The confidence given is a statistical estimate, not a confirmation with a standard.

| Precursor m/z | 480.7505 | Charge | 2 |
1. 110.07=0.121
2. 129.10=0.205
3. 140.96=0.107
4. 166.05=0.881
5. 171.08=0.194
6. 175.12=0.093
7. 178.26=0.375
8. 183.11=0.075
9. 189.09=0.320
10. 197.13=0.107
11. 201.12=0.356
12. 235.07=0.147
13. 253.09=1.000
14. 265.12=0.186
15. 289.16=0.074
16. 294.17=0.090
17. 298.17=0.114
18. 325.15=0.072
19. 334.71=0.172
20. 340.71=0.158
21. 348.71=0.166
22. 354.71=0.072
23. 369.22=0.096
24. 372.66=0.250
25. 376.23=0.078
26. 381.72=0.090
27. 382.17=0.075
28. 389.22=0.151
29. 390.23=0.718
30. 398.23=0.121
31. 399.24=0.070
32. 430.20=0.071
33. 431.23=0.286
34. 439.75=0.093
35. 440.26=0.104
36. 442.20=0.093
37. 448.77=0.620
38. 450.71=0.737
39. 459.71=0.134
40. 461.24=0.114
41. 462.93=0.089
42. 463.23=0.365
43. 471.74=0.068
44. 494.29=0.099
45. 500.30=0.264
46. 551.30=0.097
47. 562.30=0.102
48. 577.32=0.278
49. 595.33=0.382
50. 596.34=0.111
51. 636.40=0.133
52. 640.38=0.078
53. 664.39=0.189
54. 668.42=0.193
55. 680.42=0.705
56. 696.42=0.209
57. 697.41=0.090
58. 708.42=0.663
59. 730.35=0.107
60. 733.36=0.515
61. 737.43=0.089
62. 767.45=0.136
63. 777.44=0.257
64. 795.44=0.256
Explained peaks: y1 +M[Oxidation] (166.05) | y2 +S (253.09) | b2 +HR (294.17) | b4 +VT (494.29) | b5 +T (595.33) | b5(2+) (298.17) | b6 +I (708.42) | b6(2+) (354.71) | b7 +S (795.44) | b7(2+) (398.23) | y2-CH4SO (189.09) | y2-H2O (235.07) | b5-H2O (577.32) | b5-H2O(2+) (289.16) | b7-H2O (777.44) | b7-H2O(2+) (389.22) | a6 (680.42) | a7 (767.45) | precursor-H2O(2+) (471.74) | immonium H (110.07)
Peptide matches: {"HRVTTISM[Oxidation]": "firm"}
Elemental formula: C39H69N13O13S | Calculated mass: 959.4859 Da | Precursor mass error: +0.6 ppm | Matched intensity: 41% | Bond coverage: 5 of 7 | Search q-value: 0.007

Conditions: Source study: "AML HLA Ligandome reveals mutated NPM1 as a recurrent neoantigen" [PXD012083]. The specimen is from Homo sapiens. Sample conditions: clinical group: acute myeloid leukemia; extract: HLA-bound peptides (immunoprecipitation). Protease digestion: not performed. Dissociation method: HCD.